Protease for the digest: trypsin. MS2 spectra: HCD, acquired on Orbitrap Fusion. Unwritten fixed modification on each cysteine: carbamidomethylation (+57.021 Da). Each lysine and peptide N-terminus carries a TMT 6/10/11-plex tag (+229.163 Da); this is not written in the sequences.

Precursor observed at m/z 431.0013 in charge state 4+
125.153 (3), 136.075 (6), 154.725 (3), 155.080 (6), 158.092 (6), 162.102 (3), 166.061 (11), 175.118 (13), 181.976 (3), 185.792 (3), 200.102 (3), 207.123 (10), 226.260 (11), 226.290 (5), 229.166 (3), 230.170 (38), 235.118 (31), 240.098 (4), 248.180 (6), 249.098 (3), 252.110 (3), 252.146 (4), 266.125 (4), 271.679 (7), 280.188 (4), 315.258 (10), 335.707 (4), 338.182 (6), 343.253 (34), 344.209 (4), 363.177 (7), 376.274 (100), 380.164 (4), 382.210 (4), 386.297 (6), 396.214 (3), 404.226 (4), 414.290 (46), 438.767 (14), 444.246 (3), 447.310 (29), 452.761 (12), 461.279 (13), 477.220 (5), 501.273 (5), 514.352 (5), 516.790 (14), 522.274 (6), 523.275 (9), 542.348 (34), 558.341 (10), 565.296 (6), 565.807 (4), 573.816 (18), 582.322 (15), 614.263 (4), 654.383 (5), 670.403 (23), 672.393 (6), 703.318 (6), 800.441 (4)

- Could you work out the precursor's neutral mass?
  1719.976 Da, found by subtracting 1.00728 from the m/z and multiplying the difference by 4.

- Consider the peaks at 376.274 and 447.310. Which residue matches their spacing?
  The gap comes to 71.036. The residue that fits is alanine (A), residue mass 71.037.

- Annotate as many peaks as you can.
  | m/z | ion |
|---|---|
| 200.102 | internal-AQ |
| 207.123 | internal-PH-CO |
| 230.170 | whole tag |
| 235.118 | internal-PH |
| 266.125 | internal-HQ |
| 315.258 | a1 |
| 343.253 | b1 |
| 363.177 | internal-QPH |
| 376.274 | y1 |
| 380.164 | internal-HQN |
| 386.297 | a2 |
| 414.290 | b2 |
| 444.246 | b6-NH3²⁺ |
| 447.310 | y2 |
| 452.761 | b6²⁺ |
| 477.220 | internal-PHQN |
| 514.352 | a3 |
| 516.790 | b7²⁺ |
| 542.348 | b3 |
| 558.341 | y3-NH3 |
| 565.296 | b8-NH3²⁺ |
| 573.816 | b8²⁺ |
| 670.403 | b4 |
| 672.393 | y4-NH3 |
| 800.441 | y5-NH3 |

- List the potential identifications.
  LAQQPHQNQAK
Confidence: 0.99

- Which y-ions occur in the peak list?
  y1 and y2.